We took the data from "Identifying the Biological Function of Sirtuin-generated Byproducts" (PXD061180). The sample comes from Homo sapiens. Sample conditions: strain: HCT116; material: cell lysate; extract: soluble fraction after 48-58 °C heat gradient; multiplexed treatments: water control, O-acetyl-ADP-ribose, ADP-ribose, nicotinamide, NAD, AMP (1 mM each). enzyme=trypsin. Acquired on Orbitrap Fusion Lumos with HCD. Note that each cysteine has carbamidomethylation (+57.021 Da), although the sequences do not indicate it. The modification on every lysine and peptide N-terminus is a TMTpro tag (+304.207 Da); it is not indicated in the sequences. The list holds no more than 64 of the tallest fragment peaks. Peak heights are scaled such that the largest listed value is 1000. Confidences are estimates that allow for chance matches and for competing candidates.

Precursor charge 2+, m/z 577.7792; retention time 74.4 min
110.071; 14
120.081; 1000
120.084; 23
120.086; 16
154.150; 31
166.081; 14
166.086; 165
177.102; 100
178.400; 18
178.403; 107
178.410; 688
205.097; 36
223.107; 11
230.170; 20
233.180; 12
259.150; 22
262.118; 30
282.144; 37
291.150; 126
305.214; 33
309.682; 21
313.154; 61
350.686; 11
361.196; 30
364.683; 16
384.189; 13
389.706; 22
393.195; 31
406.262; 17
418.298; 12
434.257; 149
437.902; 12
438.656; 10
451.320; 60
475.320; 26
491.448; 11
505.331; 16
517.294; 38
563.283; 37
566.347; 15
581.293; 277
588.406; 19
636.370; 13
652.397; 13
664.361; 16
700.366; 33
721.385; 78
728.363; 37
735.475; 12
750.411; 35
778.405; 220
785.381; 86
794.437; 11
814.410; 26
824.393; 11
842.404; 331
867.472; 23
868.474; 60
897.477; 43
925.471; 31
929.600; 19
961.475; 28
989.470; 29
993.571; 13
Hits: {"EM[+15.9949]FGGFF": "very strong"}
Modifications: oxidation on M2
Elemental formula: C49[13C]7H76N8[15N]2O14S
Bonds covered: 6 of 6
Protein match: Sorting nexin-5 (SNX5, Q9Y5X3)
Taxon: Homo sapiens
Measured neutral mass: 1153.544 Da
Peak assignments:
mz,ion
166.086,y(1) +F
313.154,y(2) +F
434.257,b(1) +E
581.293,b(2) +M[+15.9949]
728.363,b(3) +F
785.381,b(4) +G
842.404,b(5) +G
989.470,b(6) +F
517.294,b(2)-CH4SO
563.283,b(2)-H2O
664.361,b(3)-CH4SO
721.385,b(4)-CH4SO
778.405,b(5)-CH4SO
824.393,b(5)-H2O
925.471,b(6)-CH4SO
406.262,a(1)
700.366,a(3)
814.410,a(5)
961.475,a(6)
177.102,internal FG-CO
205.097,internal FG
262.118,internal FGG
120.081,Imm-F
305.214,intact tag